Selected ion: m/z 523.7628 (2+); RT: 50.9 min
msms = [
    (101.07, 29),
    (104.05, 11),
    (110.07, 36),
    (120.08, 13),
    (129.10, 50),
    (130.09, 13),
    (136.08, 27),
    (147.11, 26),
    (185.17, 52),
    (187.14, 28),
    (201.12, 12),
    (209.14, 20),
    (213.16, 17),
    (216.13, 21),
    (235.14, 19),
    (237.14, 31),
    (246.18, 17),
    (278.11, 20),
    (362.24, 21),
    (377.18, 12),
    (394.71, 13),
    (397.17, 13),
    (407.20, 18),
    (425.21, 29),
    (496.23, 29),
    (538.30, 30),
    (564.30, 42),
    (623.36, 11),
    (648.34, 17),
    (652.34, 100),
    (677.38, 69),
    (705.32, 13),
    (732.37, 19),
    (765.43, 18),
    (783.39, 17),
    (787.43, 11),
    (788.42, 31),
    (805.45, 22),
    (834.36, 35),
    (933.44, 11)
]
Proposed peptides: {"IVEGWDAEK": "firm, 99%"}
Modifications: none
Monoisotopic mass: 1045.5080 Da
Mass error: +2.9 ppm
Explained intensity: 21%
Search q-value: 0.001
Organism: Mus musculus
Fragment ions: 147.11 is y1 +K; 705.32 is y6; 834.36 is y7 +E; 933.44 is y8 +V; 213.16 is b2 +IV; 129.10 is y1-H2O; 130.09 is y1-NH3; 185.17 is a2
Probable co-eluting peptide: HVSTLNIQLSDSKK (3+), giving 237.14 is b2; 362.24 is y3; 425.21 is b4; 538.30 is b5; 564.30 is y5; 652.34 is b6; 677.38 is y6; 765.43 is b7; 805.45 is y7

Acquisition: The biological source of the sample is Mus musculus. Sample details: genotype: wild type; health: healthy. The proteins underwent trypsin digestion. Spectra were recorded on Q Exactive HF-X using HCD fragmentation.